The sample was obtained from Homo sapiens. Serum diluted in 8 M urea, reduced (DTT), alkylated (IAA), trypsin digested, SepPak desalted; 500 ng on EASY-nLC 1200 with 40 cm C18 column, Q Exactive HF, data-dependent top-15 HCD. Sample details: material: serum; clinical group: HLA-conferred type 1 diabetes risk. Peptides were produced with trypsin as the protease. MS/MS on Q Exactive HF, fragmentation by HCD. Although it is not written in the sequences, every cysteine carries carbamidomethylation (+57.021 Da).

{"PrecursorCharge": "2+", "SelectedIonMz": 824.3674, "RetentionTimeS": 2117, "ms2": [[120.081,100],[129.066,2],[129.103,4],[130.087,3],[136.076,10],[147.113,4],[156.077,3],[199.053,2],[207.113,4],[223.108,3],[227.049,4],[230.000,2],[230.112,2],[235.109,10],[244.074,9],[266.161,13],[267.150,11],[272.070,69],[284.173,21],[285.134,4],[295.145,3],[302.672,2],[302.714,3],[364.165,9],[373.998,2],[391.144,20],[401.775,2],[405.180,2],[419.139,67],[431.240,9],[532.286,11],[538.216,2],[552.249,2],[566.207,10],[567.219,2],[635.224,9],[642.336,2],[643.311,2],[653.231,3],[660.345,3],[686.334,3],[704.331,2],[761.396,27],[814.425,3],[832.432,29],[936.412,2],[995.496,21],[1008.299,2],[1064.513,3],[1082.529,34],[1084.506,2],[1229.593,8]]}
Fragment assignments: y1 +K = 147.113 | y2 +H = 284.173 | y3 +F = 431.240 | y4 +T = 532.286 | y5 +Q = 660.345 | y6 +T = 761.396 | y7 +A = 832.432 | y8 +Y = 995.496 | y9 +S = 1082.529 | y10 +F = 1229.593 | b2 +CQ(-nh3) = 272.070 | b3 +F = 419.139 | b4 +F = 566.207 | b5 +S = 653.231 | y1-H2O = 129.103 | y1-NH3 = 130.087 | y2-H2O = 266.161 | y5-H2O = 642.336 | y7-H2O = 814.425 | y9-H2O = 1064.513 | b5-H2O = 635.224 | a2 = 244.074 | a3 = 391.144 | a4 = 538.216 | FS-CO internal = 207.113 | TQ internal = 230.112 | FS internal = 235.109 | FF-CO internal = 267.150 | FH internal = 285.134 | FF internal = 295.145 | imm F = 120.081 | imm Y = 136.076
Candidate sequences:
  CQ(-nh3)FFSYATQTFHK: likely
Precursor neutral mass: 1646.720 Da